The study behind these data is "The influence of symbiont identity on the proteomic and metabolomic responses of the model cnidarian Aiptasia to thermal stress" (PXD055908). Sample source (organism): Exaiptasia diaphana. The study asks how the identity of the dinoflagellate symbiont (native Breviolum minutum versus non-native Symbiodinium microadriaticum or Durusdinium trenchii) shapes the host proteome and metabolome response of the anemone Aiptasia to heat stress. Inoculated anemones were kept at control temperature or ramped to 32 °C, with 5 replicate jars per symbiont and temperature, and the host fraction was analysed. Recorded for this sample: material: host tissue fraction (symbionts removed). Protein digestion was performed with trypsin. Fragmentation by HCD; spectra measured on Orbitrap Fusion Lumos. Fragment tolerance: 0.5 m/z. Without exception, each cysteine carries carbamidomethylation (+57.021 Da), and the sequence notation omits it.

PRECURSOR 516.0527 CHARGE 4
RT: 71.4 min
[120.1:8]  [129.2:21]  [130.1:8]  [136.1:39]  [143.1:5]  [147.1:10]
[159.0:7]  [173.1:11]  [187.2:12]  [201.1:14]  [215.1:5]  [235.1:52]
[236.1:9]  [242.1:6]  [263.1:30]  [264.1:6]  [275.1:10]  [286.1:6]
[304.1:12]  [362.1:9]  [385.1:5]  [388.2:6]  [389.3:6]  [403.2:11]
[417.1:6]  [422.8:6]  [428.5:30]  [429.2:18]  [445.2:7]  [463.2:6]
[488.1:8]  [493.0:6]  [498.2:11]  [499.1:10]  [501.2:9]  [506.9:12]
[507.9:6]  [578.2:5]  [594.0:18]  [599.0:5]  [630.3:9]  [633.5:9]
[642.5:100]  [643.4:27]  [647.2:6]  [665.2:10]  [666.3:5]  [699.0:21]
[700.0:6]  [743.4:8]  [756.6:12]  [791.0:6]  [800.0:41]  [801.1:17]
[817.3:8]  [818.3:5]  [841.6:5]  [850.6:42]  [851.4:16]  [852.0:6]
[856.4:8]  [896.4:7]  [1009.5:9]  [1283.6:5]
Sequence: VYVTSDLPSDKLLEIIKK - 99%
PTMs: none
Share of listed intensity explained: 62%
Backbone bonds with an ion: 15 of 17
Protein's organism: Exaiptasia diaphana
Precursor neutral mass: 2060.182 Da
Residues whose order the peaks leave open: V1-Y2, S9-D10
Assignments:
* 129.2 = y(1)-18 or y(2)-18^2
* 136.1 = imm Y
* 147.1 = y(1)
* 235.1 = a(2)
* 263.1 = b(2)
* 275.1 = y(2)
* 362.1 = b(3)
* 388.2 = y(3)
* 428.5 = y(11)^3 or y(7)^2
* 445.2 = b(4)-18
* 463.2 = b(4)
* 493.0 = y(8)^2
* 501.2 = y(4)
* 594.0 = y(10)^2
* 630.3 = y(5)
* 642.5 = y(11)^2
* 647.2 = b(6)-18
* 665.2 = b(6)
* 666.3 = b(6) iso1
* 699.0 = y(12)^2
* 743.4 = y(6)
* 756.6 = y(13)^2
* 791.0 = y(14)-18^2
* 800.0 = y(14)^2
* 841.6 = y(15)-18^2
* 850.6 = y(15)^2
* 856.4 = y(7)
* 1283.6 = y(11)